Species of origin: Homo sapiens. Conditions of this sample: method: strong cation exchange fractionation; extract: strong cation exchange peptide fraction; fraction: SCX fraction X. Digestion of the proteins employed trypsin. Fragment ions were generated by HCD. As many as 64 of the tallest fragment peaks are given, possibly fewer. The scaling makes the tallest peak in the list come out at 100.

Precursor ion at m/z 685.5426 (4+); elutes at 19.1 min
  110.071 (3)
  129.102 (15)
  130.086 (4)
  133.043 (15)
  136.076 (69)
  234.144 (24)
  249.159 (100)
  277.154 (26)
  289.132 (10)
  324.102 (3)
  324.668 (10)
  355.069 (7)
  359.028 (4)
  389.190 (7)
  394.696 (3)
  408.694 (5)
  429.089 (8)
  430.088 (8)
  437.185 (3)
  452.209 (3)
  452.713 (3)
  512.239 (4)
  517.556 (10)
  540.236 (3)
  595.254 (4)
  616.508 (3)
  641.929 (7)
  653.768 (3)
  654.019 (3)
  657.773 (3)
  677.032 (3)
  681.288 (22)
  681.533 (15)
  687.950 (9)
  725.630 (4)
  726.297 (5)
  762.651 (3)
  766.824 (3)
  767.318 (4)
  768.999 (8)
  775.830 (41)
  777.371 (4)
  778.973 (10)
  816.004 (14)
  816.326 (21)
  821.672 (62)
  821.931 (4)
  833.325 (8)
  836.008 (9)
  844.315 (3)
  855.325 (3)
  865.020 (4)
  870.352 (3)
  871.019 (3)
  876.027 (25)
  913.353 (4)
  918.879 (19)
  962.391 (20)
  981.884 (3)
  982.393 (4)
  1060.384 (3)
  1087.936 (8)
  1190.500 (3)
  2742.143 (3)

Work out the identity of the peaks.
{"234.144": "y2 +SK", "324.668": "y5^2 +ERE", "777.371": "y6 +E", "389.190": "y6^2", "775.830": "y12^2", "517.556": "y12^3", "918.879": "y15^2 +GND", "962.391": "y16^2 +S", "641.929": "y16^3", "1087.936": "y18^2 +NH", "725.630": "y18^3", "821.672": "y20^3 +C[Carbamidomethyl]K", "616.508": "y20^4", "876.027": "y21^3 +Y", "277.154": "b2 +LY", "437.185": "b3 +C[Carbamidomethyl]", "408.694": "b6^2 +KNH", "452.209": "b7^2 +S", "595.254": "b10^2 +GND", "836.008": "b20^3", "865.020": "b21^3 +S", "129.102": "y1-H2O", "130.086": "y1-NH3", "766.824": "y12-H2O^2", "767.318": "y12-NH3^2", "249.159": "a2", "681.288": "prec-NH3^4", "289.132": "internal C[Carbamidomethyl]K", "324.102": "internal YC[Carbamidomethyl]", "540.236": "internal C[Carbamidomethyl]KNH", "110.071": "imm(H)", "133.043": "imm(C(cam))", "136.076": "imm(Y)", "681.533": "prec-NH3^4 M+1"}

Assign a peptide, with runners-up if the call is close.
LYC[Carbamidomethyl]KNHSGNDERDEEDEERESK
Conf.: 0.99